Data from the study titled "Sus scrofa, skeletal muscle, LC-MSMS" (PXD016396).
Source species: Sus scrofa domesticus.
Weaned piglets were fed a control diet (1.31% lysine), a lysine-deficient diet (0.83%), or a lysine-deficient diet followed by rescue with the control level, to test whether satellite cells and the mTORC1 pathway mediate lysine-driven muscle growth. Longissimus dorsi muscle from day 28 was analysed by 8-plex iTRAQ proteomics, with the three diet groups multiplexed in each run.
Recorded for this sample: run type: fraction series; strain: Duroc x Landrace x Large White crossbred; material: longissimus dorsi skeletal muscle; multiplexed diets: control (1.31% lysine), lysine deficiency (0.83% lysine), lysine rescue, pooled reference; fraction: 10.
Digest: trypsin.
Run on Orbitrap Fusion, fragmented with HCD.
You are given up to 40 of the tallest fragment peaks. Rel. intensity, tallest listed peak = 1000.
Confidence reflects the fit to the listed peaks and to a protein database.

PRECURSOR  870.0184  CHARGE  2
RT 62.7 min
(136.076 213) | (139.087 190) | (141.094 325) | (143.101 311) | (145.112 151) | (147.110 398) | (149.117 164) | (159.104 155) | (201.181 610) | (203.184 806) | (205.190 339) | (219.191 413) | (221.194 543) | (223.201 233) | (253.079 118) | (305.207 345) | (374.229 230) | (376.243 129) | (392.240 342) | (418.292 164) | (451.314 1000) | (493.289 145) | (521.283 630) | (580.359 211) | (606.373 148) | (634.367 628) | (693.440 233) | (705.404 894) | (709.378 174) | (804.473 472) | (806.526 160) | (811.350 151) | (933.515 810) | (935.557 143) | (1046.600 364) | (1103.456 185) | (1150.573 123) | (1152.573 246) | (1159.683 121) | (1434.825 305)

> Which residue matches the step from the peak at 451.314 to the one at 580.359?
The difference is 129.045, which corresponds to glutamate (E), residue mass 129.043.

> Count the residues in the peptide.
Its length is 10 residues.

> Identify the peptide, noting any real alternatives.
[+304.2054]-SELAVEILEK[+304.2054]
Estimated confidence: high, 99%

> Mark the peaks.
| m/z | ion |
|---|---|
| 451.314 | y(1) +K[+304.2054] |
| 580.359 | y(2) +E |
| 693.440 | y(3) +L |
| 806.526 | y(4) +I |
| 935.557 | y(5) +E |
| 392.240 | b(1) +[+304.2054]-S |
| 521.283 | b(2) +E |
| 634.367 | b(3) +L |
| 705.404 | b(4) +A |
| 804.473 | b(5) +V |
| 933.515 | b(6) +E |
| 1046.600 | b(7) +I |
| 1159.683 | b(8) +L |
| 493.289 | a(2) |
| 606.373 | a(3) |

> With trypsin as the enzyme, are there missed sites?
No site was missed.